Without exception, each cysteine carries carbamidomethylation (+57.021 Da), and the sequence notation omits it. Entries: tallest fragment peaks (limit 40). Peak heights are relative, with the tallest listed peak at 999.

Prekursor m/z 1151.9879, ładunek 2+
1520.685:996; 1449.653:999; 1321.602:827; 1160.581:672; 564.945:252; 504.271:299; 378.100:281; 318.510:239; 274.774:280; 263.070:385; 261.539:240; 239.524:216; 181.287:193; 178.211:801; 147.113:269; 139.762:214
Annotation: 147.11 y1+ +K, 504.27 y4+ +DEI, 1160.58 y10+, 1449.65 y12+ +EC, 1520.69 y13+ +A, 263.07 int DM[Oxidation], 378.10 int DM[Oxidation]D
Matches:
1. LDM[Oxidation]DEYAECGTQEQIDEIK (prob. 90%)
Elemental formula: C94H147N23O40S2
Calculated monoisotopic mass: 2301.9617 Da
Mass error: -0.2 ppm
Share of listed intensity explained: 54%
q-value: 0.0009
Observed mass: 2301.961 Da

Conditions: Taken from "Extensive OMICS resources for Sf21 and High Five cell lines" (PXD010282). The study covers Spodoptera frugiperda and Trichoplusia ni. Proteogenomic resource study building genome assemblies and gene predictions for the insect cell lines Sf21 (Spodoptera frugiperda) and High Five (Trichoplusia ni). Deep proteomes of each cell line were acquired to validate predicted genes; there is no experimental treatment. The sample: strain: High Five; material: cells; extract: tryptic peptides, high pH reversed-phase prefractionated; method: MaxQuant Andromeda peak list, HCD FTMS. enzyme=trypsin. Fragments with a clear isotope pattern were recalculated as singly charged ions.